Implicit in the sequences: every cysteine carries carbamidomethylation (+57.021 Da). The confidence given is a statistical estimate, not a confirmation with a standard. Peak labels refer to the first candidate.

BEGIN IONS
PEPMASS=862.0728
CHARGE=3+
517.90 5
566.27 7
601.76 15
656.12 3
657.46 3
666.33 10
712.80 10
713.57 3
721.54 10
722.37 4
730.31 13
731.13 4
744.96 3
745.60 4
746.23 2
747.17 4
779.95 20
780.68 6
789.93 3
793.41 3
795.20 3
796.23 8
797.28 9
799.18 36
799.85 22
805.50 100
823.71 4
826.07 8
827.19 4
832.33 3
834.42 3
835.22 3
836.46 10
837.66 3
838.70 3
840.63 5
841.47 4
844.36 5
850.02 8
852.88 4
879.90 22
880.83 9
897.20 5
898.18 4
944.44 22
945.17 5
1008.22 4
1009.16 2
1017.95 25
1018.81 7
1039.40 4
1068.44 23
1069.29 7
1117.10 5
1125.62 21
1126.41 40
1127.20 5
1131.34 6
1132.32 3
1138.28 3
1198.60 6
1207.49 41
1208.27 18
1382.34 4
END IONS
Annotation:
601.76 → y(10)²⁺
666.33 → y(11)²⁺
730.31 → y(12)²⁺
779.95 → y(13)²⁺
836.46 → y(14)²⁺
879.90 → y(15)²⁺
944.44 → y(16)²⁺
1068.44 → y(18)²⁺
712.80 → y(18)³⁺
1126.41 → y(19)²⁺
1207.49 → y(20)²⁺
805.50 → y(20)³⁺
1125.62 → b(10)
844.36 → b(15)²⁺
721.54 → y(12)-H2O²⁺
1017.95 → y(17)²⁺ or b(18)²⁺
Best match: AVYDTM[+15.9949]ESIVQEAPHPSYVEFR, probability 99%
Mods: oxidation on M6
Backbone bonds with an ion: 11 of 21
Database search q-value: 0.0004
Protein: heme oxygenase (biliverdin-producing) (KP509_35G031700, A0A8T2QF15)
Protein's organism: Ceratopteris richardii
Observed mass: 2583.197 Da

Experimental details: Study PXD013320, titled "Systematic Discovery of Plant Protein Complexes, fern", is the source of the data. Sampled organism(s): Ceratopteris richardii. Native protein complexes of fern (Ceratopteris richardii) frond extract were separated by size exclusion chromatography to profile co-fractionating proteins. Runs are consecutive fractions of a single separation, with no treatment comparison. Experimental condition: run type: fraction series; material: frond extract; extract: native extract, size exclusion chromatography. Proteins were proteolysed with trypsin. Mass spectrometer: Orbitrap Fusion. MS2 resolution: low (0.5 m/z tolerance).